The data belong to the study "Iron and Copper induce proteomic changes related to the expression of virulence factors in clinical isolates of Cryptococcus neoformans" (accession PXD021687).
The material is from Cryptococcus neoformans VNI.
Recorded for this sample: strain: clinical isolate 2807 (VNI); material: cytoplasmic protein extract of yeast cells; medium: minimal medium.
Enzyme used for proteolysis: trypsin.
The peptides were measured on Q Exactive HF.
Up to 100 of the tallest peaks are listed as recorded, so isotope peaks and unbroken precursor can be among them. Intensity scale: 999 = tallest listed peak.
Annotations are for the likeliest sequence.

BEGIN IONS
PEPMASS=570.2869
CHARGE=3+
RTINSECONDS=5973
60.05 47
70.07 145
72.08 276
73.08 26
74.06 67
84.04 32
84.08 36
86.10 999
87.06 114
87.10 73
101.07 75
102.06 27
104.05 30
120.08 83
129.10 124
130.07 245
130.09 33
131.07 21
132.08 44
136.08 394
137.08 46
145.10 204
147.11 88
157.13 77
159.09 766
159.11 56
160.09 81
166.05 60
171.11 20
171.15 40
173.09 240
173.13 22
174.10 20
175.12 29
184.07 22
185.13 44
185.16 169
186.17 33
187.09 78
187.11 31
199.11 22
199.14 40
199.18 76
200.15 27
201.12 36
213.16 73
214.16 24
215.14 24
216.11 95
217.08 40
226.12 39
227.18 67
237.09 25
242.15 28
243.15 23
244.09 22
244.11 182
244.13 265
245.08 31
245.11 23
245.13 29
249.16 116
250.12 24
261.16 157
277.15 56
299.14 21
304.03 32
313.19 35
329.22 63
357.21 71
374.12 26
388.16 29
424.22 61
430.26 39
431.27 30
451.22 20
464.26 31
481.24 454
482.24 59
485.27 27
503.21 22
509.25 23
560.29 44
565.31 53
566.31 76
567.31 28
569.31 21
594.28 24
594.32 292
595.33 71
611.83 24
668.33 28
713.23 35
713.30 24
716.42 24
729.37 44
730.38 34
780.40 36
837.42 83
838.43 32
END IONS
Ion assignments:
60.05 → immonium S
74.06 → y1^2+
84.04 → immonium Q-NH3
84.08 → immonium K-NH3
86.10 → immonium L/I
87.06 → immonium N
87.10 → immonium L/I iso1
101.07 → immonium Q
129.10 → y1-H2O
130.09 → y1-NH3
136.08 → immonium Y
137.08 → immonium Y iso1
145.10 → a2
147.11 → y1
157.13 → AI-CO internal
159.09 → immonium W
160.09 → immonium W iso1
171.11 → LG internal
173.09 → b2
174.10 → b2 iso1
185.13 → AI internal
216.11 → GW-CO internal
226.12 → b3-H2O
242.15 → IQ internal
243.15 → y2-H2O
244.11 → GW internal
244.13 → b3
245.11 → GW internal iso1
245.13 → b3 iso1
261.16 → y2
313.19 → AIQ internal
329.22 → a4
357.21 → b4
388.16 → GSGW internal
424.22 → y3
481.24 → y4
482.24 → y4 iso1
485.27 → b5
594.32 → y5
595.33 → y5 iso1
668.33 → b8-H2O
780.40 → y6
837.42 → y7
838.43 → y7 iso1
Sequence: TAAIQGSGWGWLGYNK
ID confidence: 0.99
Molecular formula: C79H113N21O22; Calculated mass: 1707.8369 Da; Mass error: +1.1 ppm; Intensity explained: 67%; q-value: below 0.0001; Source protein: Superoxide dismutase [Mn], mitochondrial (SOD2, J9VWW9); Residues: 146-161; Taxon: Cryptococcus neoformans; Residues the ladder does not order: T1-A2, G6-W9